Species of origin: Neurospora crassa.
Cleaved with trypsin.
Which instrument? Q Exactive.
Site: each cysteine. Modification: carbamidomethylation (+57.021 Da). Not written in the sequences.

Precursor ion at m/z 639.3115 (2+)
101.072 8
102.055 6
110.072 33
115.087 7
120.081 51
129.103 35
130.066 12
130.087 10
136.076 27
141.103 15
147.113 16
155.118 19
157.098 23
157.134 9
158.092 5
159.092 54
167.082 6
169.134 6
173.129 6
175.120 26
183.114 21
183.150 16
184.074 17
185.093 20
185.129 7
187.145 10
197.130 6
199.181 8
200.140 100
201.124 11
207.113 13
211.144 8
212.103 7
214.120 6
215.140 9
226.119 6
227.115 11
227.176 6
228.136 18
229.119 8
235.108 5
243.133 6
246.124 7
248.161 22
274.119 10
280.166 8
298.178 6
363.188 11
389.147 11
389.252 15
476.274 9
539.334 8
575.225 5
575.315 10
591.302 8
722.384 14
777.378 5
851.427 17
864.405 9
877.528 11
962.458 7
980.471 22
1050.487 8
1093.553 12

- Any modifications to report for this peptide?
  Nope.

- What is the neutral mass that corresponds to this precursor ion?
  By the relation M = (m/z − 1.00728) × 2, M is 1276.608 Da.

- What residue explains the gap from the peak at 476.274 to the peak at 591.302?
  They sit 115.028 apart, and that matches aspartate (D) (residue mass 115.027).

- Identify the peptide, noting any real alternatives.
  NIWSWDIDTK
Match confidence: 0.99

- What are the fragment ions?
  129.103	y1-H2O
130.087	y1-NH3
147.113	y1
159.092	Imm-W
200.140	a2
228.136	b2
248.161	y2
363.188	y3
389.147	internal SWD
476.274	y4
575.225	internal WSWD
591.302	y5
777.378	y6
864.405	y7
1050.487	y8

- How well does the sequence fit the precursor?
  The theoretical value, m/z 639.3117, yields a relative error of -0.3 ppm.

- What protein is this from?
  WD repeat protein (NCU08485, Q1K8G7), residues 106 to 115.

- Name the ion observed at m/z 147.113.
  m/z 147.113 is y1: the last residue (K), charge 1+.

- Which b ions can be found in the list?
  b2.